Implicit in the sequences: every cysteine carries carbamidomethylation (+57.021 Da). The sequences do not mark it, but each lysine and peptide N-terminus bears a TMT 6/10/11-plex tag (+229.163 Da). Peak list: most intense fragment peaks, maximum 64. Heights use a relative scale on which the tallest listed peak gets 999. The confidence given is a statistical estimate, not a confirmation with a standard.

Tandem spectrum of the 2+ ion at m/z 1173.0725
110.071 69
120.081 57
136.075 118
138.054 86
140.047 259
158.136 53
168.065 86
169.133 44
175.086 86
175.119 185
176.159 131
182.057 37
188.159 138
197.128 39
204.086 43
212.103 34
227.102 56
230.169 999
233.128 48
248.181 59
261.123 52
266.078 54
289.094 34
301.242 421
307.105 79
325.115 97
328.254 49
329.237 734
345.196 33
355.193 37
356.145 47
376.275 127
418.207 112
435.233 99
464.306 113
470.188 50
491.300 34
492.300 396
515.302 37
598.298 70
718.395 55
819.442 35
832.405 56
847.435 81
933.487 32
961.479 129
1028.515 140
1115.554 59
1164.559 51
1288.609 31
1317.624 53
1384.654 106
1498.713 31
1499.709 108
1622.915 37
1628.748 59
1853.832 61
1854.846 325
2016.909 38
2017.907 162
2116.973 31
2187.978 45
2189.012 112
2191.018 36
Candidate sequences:
- VYPEENPGW(ox)PVSFYPYR (0.65)
- VYPEENP(ox)GWPVSFYPYR (0.25)
Localization is not certain.
From protein: Sodium/potassium-transporting ATPase subunit beta (NEMVEDRAFT_v1g237547, A7SVE8); Protein positions: 223-239; Measured neutral mass: 2344.130 Da
Ion assignments for the leading candidate: 120.081 = imm. F; 136.075 = imm. Y; 169.133 = int(PV-CO); 175.119 = y(1); 197.128 = int(PV); 212.103 = int(NP); 227.102 = int(PE); 230.169 = whole tag; 233.128 = int(YP-CO); 261.123 = int(YP); 301.242 = a(1); 329.237 = b(1); 356.145 = int(PEE); 418.207 = y(3)-NH3; 435.233 = y(3); 464.306 = a(2); 470.188 = int(PEEN); 492.300 = b(2); 598.298 = y(4); 718.395 = b(4); 819.442 = a(5); 832.405 = y(6); 847.435 = b(5); 933.487 = a(6); 961.479 = b(6); 1028.515 = y(8); 1115.554 = b(8); 1164.559 = parent-NH3(2+); 1317.624 = b(9); 1384.654 = y(11); 1498.713 = y(12); 1853.832 = y(15); 2016.909 = y(16)

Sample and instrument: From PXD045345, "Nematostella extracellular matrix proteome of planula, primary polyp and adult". The material is from Nematostella vectensis. Recorded for this sample: material: decellularized mesoglea (extracellular matrix). The sample was digested using trypsin. Measurements were performed with Q Exactive as the instrument.